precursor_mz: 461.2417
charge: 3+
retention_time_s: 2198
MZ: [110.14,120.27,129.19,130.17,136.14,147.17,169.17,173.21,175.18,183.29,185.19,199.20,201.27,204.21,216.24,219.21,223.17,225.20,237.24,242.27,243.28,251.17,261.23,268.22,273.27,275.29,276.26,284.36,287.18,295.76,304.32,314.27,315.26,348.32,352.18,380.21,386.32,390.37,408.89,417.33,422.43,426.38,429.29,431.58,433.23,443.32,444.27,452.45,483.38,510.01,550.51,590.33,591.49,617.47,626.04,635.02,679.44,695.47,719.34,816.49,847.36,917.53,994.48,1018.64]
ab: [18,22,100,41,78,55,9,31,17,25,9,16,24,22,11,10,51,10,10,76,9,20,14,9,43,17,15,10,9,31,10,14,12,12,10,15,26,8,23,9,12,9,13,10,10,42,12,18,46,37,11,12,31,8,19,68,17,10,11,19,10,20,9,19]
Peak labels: 147.17 (y1 +K), 275.29 (y2 +K), 422.43 (y3 +F), 550.51 (y4 +Q), 679.44 (y5 +E), 816.49 (y6 +H), 408.89 (y6²⁺), 273.27 (y6³⁺), 917.53 (y7 +T), 1018.64 (y8 +T), 510.01 (y8²⁺), 591.49 (y9²⁺ +Y), 635.02 (y10²⁺ +S), 201.27 (b2 +IS), 352.18 (b6²⁺), 129.19 (y1-H2O), 173.21 (a2), 110.14 (immonium H), 120.27 (immonium F), 136.14 (immonium Y)
First choice: ISYTTHEQFKK
Probability: 99%
Mods: none; Calculated monoisotopic mass: 1380.7038 Da; Mass error: -0.4 ppm; Cleavages seen: 10 of 10; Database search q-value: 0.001; Precursor neutral mass: 1380.703 Da

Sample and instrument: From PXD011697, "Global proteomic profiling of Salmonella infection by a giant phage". The sample: organism: Salmonella enterica serovar Typhimurium; material: cells; medium: M9CA medium with glucose. Cleaved with trypsin. The instrument was Orbitrap Fusion Lumos. Fragments were measured at unit resolution, so match them within 0.5 m/z.